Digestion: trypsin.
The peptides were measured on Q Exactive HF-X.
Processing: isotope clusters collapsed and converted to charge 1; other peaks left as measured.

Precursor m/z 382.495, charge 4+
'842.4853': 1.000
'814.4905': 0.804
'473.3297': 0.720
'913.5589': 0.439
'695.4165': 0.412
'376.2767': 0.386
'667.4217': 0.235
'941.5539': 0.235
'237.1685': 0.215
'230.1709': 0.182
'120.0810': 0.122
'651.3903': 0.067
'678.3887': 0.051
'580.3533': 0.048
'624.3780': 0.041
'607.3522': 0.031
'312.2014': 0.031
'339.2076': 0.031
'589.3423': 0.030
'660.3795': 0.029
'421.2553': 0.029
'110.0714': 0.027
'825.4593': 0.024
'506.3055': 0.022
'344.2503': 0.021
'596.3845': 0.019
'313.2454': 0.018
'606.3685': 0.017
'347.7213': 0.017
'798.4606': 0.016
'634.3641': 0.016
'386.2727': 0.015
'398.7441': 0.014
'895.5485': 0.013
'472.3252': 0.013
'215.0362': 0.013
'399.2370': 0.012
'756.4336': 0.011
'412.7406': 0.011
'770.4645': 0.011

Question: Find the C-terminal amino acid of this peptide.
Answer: Lysine (K).

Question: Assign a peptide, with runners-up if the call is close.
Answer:
1. (+229.16)-RHTAFVIPK(+229.16) (very high, 99%)

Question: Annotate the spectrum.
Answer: 842.4853 (b5+) | 814.4905 (a5+) | 473.3297 (y2+) | 913.5589 (a6+) | 695.4165 (b4+) | 376.2767 (y1+) | 667.4217 (a4+) | 941.5539 (b6+) | 237.1685 (y2++) | 230.1709 (tag ion) | 120.0810 (immonium F) | 678.3887 (b4-NH3+) | 624.3780 (b3+) | 607.3522 (b3-NH3+) | 339.2076 (b4-H2O++) | 110.0714 (immonium H) | 825.4593 (b5-NH3+) | 506.3055 (b2-NH3+) | 596.3845 (a3+) | 606.3685 (b3-H2O+) | 386.2727 (b1+) | 412.7406 (b5-H2O++)